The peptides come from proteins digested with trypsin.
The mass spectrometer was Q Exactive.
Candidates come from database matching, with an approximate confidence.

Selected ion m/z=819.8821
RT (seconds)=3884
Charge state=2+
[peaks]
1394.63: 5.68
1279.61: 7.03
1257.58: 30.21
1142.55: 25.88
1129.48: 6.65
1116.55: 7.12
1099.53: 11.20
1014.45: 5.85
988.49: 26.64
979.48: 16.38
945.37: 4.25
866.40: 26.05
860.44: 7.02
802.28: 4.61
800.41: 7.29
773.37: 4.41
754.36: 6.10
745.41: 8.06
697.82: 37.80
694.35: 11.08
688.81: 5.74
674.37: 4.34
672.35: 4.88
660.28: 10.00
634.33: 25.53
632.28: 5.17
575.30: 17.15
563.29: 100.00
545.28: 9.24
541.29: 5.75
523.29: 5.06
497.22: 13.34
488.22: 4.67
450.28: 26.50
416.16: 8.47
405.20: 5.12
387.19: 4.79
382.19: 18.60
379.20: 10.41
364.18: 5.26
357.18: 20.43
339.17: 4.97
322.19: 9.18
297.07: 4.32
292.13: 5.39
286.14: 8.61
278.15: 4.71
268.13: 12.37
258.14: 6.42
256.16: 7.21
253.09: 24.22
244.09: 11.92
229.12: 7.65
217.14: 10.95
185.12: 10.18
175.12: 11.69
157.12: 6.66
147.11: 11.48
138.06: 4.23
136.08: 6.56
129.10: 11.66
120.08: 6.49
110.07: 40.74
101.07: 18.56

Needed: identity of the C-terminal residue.
K (lysine).

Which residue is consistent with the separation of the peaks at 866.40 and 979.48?
Taking the difference yields 113.08, in agreement with leucine or isoleucine (L/I), residue mass 113.08.

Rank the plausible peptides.
MLHDYIGDEDFRK
Match confidence: firm, 99%
Competing matches: none close

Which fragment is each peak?
| m/z | ion |
|---|---|
| 147.11 | y1 |
| 450.28 | y3 |
| 694.35 | y5 |
| 866.40 | y7 |
| 979.48 | y8 |
| 1142.55 | y9 |
| 1257.58 | y10 |
| 1394.63 | y11 |
| 697.82 | y11^2 |
| 754.36 | y12^2 |
| 382.19 | b3 |
| 497.22 | b4 |
| 660.28 | b5 |
| 773.37 | b6 |
| 387.19 | b6^2 |
| 688.81 | y11-18^2 |
| 364.18 | b3-18 |
| 217.14 | a2 |
| 632.28 | a5 |
| 253.09 | int(HD) |
| 286.14 | int(IGD) |
| 110.07 | imm. H |
| 120.08 | imm. F |
| 136.08 | imm. Y |

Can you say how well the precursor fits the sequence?
Since the calculated m/z is 819.8827, the error works out to -0.7 ppm.

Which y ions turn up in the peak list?
y1, y3, y5, y7, y8, y9, y10, y11 and y12.

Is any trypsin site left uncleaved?
Uncut after R12; total 1.

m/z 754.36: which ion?
The identity of the m/z 754.36 peak is y12^2: the last 12 residues (LHDYIGDEDFRK), charge 2+.